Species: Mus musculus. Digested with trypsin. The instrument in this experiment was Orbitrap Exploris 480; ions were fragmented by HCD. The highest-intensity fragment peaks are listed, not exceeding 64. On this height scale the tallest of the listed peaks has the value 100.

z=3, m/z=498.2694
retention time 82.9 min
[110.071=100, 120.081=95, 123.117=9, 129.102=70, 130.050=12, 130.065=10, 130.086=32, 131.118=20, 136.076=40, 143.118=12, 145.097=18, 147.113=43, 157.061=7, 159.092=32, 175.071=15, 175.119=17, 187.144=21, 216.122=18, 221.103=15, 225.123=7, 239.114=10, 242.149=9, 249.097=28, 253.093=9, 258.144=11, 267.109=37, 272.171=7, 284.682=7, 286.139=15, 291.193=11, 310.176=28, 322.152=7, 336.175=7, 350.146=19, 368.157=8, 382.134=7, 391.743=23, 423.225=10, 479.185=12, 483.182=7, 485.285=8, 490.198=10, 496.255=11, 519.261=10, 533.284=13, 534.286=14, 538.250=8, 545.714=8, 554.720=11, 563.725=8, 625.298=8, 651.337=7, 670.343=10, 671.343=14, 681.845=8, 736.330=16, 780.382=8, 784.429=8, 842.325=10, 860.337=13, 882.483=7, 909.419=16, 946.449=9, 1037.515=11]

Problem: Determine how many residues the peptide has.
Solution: It has 12 residues.

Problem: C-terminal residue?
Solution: Lysine, i.e. K.

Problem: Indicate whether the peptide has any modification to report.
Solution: Yes, report deamidation on Q11.

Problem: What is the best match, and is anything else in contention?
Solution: LQTLKEELDFQ(+0.98)K (confident)

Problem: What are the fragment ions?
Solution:
120.081: imm(F)
129.102: y1-H2O+
130.086: y1-NH3+
147.113: y1+
225.123: b2-NH3+
242.149: b2+
258.144: y2-H2O+
423.225: y3+
519.261: y8++
538.250: y4+
651.337: y5+
681.845: y11-NH3++
780.382: y6+
909.419: y7+
1037.515: y8+

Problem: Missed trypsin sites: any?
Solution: Missed cleavages: 1; C-terminal to K5.

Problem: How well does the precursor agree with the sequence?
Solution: The m/z should be 498.2680 in theory, so the error is +2.9 ppm.

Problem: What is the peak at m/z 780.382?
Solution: The peak at m/z 780.382 belongs to y6+, i.e. the last 6 residues (ELDFQK), charge 1+.

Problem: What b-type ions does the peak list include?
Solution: b2.